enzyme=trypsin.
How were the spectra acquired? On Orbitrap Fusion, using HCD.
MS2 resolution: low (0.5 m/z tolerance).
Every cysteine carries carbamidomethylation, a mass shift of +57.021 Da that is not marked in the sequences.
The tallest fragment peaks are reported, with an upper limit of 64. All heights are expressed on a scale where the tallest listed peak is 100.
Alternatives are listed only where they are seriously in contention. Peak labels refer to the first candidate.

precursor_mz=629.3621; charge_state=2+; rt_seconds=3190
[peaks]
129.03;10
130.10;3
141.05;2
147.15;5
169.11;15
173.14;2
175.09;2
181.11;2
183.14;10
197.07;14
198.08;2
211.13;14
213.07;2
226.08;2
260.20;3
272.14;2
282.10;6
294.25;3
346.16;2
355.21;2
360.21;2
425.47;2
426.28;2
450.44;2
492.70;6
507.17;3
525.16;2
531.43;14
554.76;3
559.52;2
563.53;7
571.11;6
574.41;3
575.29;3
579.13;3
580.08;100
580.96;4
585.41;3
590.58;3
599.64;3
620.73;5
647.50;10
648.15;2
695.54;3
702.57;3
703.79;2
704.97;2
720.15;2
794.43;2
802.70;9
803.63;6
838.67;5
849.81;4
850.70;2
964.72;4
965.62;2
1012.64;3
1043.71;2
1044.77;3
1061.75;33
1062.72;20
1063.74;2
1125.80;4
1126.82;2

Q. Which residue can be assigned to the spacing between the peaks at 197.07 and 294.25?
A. The separation is 97.18, consistent with proline (P) at residue mass 97.05.

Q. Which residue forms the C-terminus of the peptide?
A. Lysine (K)

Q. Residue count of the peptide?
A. Residues: 11.

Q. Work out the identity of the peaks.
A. 147.15 -> y1+ +K; 260.20 -> y2+ +L; 574.41 -> y5+ +SNI; 702.57 -> y6+ +K; 964.72 -> y8+ +DF; 1061.75 -> y9+ +P; 531.43 -> y9++; 580.08 -> y10++ +P; 197.07 -> b2+ +VP; 294.25 -> b3+ +P; 129.03 -> y1-H2O+; 1044.77 -> y9-NH3+; 169.11 -> a2+; 965.62 -> y8+ 13C; 1062.72 -> y9+ 13C

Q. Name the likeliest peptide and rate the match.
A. VPPDFKSNILK (99%)

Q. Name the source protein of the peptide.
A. Band 4.1-like protein 5 (EPB41L5, Q9HCM4), residues 558 to 568.

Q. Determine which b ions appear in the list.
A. b2 and b3.

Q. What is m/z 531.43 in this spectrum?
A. mz=531.43; ion=y9++; description=the last 9 residues (PDFKSNILK), charge 2+